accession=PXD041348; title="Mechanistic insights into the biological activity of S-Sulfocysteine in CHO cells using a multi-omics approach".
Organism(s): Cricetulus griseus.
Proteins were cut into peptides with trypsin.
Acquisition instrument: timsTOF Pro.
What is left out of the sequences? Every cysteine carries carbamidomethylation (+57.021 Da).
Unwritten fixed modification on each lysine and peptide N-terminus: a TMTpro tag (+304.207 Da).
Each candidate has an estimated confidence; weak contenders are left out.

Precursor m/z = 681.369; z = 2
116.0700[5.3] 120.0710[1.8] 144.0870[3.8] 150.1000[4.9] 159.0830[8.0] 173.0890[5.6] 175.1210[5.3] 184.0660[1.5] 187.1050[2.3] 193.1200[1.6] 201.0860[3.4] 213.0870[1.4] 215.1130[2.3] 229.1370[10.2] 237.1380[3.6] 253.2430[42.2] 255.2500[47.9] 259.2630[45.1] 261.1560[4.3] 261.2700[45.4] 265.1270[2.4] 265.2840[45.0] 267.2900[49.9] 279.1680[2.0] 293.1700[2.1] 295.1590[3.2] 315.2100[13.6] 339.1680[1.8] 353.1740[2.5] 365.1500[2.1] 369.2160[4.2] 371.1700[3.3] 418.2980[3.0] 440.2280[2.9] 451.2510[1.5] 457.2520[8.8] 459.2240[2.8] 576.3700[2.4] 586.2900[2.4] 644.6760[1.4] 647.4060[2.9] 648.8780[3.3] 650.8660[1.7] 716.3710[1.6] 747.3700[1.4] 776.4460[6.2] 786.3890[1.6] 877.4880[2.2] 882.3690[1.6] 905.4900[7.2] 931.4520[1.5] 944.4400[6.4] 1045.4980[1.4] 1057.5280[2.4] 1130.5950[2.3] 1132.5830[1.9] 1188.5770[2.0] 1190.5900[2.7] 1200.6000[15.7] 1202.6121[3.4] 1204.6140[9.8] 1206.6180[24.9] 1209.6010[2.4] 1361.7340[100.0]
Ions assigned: y(1)+ +R = 175.1210, y(4)+ +PQG = 457.2520, y(5)+ +E = 586.2900, y(7)+ +AE = 786.3890, y(9)+ +AS = 944.4400, b(1)+ +L = 418.2980, b(3)+ +AS = 576.3700, b(4)+ +A = 647.4060, b(5)+ +E = 776.4460, b(6)+ +E = 905.4900, b(8)+ +PQ = 1130.5950, y(2)-NH3+ = 215.1130, y(4)-NH3+ = 440.2280, parent+ = 1361.7340
Matches:
  LASAEEPQGR (confidence 90%)
Elemental formula: C51[13C]7H97N15[15N]2O20 | Share of listed intensity explained: 25% | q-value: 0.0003 | Residues the ladder does not order: A2-S3, P7-Q8